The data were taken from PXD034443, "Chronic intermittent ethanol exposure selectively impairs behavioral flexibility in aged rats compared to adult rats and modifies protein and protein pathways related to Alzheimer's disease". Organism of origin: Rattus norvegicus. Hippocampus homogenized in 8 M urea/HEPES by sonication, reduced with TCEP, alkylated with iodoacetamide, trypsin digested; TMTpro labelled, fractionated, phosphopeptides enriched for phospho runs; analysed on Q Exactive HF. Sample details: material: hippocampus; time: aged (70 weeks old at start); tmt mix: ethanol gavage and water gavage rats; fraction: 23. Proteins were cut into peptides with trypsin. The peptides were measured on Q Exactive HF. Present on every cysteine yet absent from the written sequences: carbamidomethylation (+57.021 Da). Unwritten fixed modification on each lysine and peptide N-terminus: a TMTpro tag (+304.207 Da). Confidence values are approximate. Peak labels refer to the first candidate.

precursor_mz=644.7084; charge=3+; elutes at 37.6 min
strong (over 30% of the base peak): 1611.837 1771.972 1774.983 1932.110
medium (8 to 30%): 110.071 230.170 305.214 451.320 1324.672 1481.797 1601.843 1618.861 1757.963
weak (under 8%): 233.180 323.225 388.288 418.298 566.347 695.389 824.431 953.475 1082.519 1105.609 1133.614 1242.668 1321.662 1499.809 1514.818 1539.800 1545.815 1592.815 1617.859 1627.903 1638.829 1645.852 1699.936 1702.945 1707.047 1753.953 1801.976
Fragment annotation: 305.21: whole tag | 418.30: b1 | 451.32: y1 | 566.35: y2 | 695.39: y3 | 824.43: y4 | 953.48: y5 | 1082.52: y6 | 1481.80: b7 | 1514.82: y7 | 1932.11: precursor
Rank 1: LKEEEEDK - highly likely, 90%
Precursor mass error: +0.0 ppm
Intensity explained: 26%
Protein: Calreticulin (Calr, P18418)
Position in protein: 367-374
Species: Rattus norvegicus
Observed mass: 1931.103 Da